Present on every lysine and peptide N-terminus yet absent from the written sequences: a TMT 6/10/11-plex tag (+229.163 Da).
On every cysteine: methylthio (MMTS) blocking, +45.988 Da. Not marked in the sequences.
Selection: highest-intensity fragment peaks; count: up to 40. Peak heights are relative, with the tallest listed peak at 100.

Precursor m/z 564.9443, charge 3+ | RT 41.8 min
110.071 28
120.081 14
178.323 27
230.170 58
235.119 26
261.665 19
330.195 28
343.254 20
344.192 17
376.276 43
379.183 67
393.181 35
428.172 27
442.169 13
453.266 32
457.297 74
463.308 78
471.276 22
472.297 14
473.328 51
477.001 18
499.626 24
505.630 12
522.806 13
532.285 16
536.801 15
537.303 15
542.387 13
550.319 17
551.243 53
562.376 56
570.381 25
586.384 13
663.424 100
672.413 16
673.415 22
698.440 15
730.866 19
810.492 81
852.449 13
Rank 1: T(+79.97)AS(+79.97)PHFTVSK
Confidence: 0.99
Next best: none
Modifications: phosphorylation on T1 and phosphorylation on S3 | Share of listed intensity explained: 49% | Bonds covered: 6 of 9 | Protein: Titin (Ttn, A2ASS6) | Observed mass: 1691.811 Da | Residues the ladder does not order: T1-S3, P4-H5
Interpreted peaks: y4 (663.424); y5 (810.492); y2 (463.308); whole tag (230.170); y3 (562.376); b3-H3PO4 (551.243); y1 (376.276); b5-H3PO4++ (393.181); Imm-H (110.071); PH internal (235.119); parent-H3PO4+++ (532.285); Imm-F (120.081); b5++ (442.169); y7++ (522.806)

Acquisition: Species sampled: Mus musculus. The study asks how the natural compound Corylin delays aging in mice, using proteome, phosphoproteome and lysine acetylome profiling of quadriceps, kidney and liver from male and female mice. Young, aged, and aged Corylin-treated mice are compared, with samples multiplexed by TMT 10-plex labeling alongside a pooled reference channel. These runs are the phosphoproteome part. Experimental condition: strain: C57BL/6J; material: quadriceps muscle; extract: TiO2 phosphopeptide enrichment (acetyl-lysine flow-through); sex: male; mixed groups: young, aged, aged + Corylin, pooled reference. The digestion used trypsin. Mass spectrometer: Orbitrap Fusion Lumos.